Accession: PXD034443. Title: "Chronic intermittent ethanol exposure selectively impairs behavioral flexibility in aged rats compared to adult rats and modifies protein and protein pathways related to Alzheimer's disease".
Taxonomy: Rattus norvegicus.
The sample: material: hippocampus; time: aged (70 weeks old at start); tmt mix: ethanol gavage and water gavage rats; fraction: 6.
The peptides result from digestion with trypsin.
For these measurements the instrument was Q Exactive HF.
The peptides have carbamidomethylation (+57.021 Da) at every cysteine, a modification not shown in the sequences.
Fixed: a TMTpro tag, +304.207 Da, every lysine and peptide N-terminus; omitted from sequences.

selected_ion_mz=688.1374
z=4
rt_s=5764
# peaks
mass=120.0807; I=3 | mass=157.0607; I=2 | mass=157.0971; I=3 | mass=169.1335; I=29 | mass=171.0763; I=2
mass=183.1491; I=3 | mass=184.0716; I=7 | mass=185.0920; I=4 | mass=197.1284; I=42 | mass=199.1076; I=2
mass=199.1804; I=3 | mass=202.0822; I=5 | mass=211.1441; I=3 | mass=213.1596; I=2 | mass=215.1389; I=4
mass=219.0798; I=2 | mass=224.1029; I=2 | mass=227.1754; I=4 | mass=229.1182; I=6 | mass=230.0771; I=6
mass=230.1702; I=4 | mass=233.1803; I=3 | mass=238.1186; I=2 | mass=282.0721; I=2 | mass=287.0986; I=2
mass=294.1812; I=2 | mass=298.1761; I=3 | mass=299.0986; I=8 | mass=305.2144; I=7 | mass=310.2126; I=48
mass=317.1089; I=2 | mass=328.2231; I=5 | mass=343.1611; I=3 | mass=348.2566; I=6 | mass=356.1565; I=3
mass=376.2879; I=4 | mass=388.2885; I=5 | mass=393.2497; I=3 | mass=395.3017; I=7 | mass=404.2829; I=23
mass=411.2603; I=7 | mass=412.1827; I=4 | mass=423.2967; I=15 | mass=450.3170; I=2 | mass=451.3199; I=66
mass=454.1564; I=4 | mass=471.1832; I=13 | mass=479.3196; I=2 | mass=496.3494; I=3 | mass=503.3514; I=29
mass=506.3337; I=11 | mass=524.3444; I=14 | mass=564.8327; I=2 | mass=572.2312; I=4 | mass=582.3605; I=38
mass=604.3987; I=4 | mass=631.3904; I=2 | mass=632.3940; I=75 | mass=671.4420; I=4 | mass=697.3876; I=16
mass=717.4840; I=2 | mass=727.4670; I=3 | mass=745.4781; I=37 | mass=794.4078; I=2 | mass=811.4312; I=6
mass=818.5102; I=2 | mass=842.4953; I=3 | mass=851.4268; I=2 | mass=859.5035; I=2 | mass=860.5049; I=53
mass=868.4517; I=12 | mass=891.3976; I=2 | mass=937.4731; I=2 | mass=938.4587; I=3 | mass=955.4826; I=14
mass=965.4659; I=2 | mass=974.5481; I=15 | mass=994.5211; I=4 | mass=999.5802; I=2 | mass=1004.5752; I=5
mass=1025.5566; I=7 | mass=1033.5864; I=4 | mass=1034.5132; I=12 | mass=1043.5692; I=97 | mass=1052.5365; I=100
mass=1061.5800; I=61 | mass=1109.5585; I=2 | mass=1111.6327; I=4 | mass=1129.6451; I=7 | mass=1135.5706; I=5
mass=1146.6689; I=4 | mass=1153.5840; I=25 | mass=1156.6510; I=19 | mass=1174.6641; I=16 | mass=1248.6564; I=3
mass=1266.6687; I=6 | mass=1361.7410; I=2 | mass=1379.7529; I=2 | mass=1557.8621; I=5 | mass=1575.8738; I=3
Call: VVELDNSIPVLLTPSGNDMK - 99%
Mods: only the fixed ones
Chemical formula: C109[13C]14H207N25[15N]4O38S
Calculated mass: 2748.5229 Da
Intensity explained: 88%
Measured neutral mass: 2748.520 Da
Assignments:
  157.0971 internal PS-CO
  169.1335 internal PV-CO
  183.1491 internal IP-CO
  184.0716 internal NS-H2O
  185.0920 internal PS
  197.1284 internal PV
  199.1076 internal TP
  199.1804 internal LL-CO
  202.0822 internal NS
  211.1441 internal IP
  213.1596 internal VL
  215.1389 internal LT
  227.1754 internal LL
  229.1182 internal VE
  230.0771 internal DN
  287.0986 internal GND
  298.1761 internal SIP
  299.0986 internal DNS-H2O
  305.2144 intact tag
  310.2126 internal IPV
  317.1089 internal DNS
  328.2231 internal LLT
  343.1611 internal LDN
  356.1565 internal PSGN
  376.2879 a1
  404.2829 b1
  423.2967 internal IPVL
  451.3199 y1
  471.1832 internal PSGND
  503.3514 b2
  524.3444 internal PVLLT
  582.3605 y2
  604.3987 a3
  632.3940 b3
  697.3876 y3
  717.4840 a4
  727.4670 b4-H2O
  745.4781 b4
  794.4078 y4-NH3
  811.4312 y4
  842.4953 b5-H2O
  851.4268 y5-NH3
  860.5049 b5
  868.4517 y5
  937.4731 y6-H2O
  938.4587 y6-NH3
  955.4826 y6
  974.5481 b6
  994.5211 y16-NH3 2+
  1033.5864 a7
  1043.5692 b7-H2O
  1052.5365 y7
  1061.5800 b7
  1135.5706 y8-H2O
  1146.6689 a8
  1153.5840 y8
  1156.6510 b8-H2O
  1174.6641 b8
  1248.6564 y9-H2O
  1266.6687 y9
  1361.7410 y10-H2O
  1379.7529 y10
  1557.8621 y12-H2O
  1575.8738 y12